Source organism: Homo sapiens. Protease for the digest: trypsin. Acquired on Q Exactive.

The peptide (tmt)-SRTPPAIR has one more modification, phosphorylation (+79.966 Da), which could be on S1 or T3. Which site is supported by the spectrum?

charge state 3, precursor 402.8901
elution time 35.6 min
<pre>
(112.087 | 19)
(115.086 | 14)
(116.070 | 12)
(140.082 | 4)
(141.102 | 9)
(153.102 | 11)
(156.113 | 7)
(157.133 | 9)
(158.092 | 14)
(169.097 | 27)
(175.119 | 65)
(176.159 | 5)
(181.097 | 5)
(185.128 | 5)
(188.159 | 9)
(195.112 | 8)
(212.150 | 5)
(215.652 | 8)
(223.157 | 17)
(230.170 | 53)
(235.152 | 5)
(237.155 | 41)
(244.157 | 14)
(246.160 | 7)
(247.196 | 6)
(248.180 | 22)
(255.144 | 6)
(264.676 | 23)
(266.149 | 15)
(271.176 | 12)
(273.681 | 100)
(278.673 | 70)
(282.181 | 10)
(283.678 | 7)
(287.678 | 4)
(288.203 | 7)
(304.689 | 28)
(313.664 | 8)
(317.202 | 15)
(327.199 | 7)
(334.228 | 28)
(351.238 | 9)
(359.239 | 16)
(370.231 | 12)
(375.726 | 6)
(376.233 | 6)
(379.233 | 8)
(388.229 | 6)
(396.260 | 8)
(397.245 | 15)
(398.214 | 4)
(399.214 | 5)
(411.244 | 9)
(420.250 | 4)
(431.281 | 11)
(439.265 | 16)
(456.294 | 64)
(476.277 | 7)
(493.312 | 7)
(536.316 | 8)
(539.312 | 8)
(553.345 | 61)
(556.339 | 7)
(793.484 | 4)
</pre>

Site assignment: T3 ((tmt)-SRT(ph)PPAIR). With the modification on T3 there is a fit to b2^2 at 237.155 and b1 at 317.202; with it on S1 there is not.

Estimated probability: 0.99
What each peak is: imm(R-NH3) at 112.09 | PA-CO internal at 141.10 | AI-CO internal at 157.13 | y1-NH3 at 158.09 | PA internal at 169.10 | y1 at 175.12 | AI internal at 185.13 | PP internal at 195.11 | intact tag at 230.17 | b2^2 at 237.16 | PPA internal at 266.15 | y2-NH3 at 271.18 | b3-H3PO4^2 at 278.67 | PAI internal at 282.18 | y2 at 288.20 | b1 at 317.20 | b4-H3PO4^2 at 327.20 | y3 at 359.24 | parent-H3PO4^3 at 370.23 | b5-H3PO4^2 at 375.73 | PPAI internal at 379.23 | b6-H3PO4^2 at 411.24 | y4-NH3 at 439.27 | y4 at 456.29 | y5-NH3 at 536.32 | y5 at 553.35 | b3-H3PO4 at 556.34